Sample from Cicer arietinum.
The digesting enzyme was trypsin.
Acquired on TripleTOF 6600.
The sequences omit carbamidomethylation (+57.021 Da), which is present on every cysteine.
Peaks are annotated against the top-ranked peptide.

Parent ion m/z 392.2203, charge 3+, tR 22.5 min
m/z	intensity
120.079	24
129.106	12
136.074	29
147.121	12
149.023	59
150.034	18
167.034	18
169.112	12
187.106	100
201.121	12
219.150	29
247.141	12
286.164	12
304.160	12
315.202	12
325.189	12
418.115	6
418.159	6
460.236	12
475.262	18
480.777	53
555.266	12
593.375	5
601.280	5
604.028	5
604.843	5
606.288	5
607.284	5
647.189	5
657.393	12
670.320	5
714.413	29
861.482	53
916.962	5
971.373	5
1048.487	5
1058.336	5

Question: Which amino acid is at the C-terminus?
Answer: K (lysine).

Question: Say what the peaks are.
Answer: 315.202 y3 +PAK | 657.393 y6 +VDK | 714.413 y7 +G | 861.482 y8 +F | 480.777 y9^2 +V | 201.121 y2-NH3 | 187.106 a2 | 219.150 internal VF-CO | 247.141 internal VF | 120.079 immonium F

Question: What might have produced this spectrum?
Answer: DVVFGVDKPAK - secure, 99%

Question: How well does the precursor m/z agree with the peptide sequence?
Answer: Since the calculated m/z is 392.2204, the error works out to -0.3 ppm.

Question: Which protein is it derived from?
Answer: Nucleolin isoform X1 (LOC101506289, A0A1S2Z593), residues 363 to 373.

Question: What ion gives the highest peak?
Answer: m/z 187.106: a2, the first 2 residues (DV), charge 1+, minus CO.